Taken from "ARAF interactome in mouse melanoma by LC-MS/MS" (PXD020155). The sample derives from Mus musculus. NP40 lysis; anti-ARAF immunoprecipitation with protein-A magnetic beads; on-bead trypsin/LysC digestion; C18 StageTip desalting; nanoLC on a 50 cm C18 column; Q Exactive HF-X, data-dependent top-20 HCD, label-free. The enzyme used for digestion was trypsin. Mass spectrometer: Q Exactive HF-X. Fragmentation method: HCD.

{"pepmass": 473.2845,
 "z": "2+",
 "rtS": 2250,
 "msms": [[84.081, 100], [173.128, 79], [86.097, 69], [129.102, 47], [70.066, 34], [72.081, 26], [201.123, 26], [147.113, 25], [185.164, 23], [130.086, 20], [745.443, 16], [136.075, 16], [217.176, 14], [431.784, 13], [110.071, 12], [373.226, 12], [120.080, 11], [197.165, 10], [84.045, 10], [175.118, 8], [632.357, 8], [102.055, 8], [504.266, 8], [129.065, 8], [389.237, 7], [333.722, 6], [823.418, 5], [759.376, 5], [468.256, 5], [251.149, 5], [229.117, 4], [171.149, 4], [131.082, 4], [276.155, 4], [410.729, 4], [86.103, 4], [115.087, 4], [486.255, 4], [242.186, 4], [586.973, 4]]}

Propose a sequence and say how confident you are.
SILKDLEK
Reliability: near certain, 99%
Other possibilities: none in contention

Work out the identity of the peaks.
imm E-H2O 84.045 | imm K-NH3 84.081 | imm L/I 86.097 | imm E 102.055 | y1-H2O 129.102 | y1-NH3 130.086 | y1 147.113 | a2 173.128 | b2 201.123 | int(DL) 229.117 | int(LK) 242.186 | y2 276.155 | y6 2+ 373.226 | y3 389.237 | y4-H2O 486.255 | y4 504.266 | y5 632.357 | y6 745.443

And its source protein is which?
Utrophin (Utrn, E9Q6R7), residues 1589 to 1596.

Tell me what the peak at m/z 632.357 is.
The peak at m/z 632.357 is y5: the last 5 residues (KDLEK), charge 1+.

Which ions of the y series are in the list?
y1, y2, y3, y4, y5 and y6.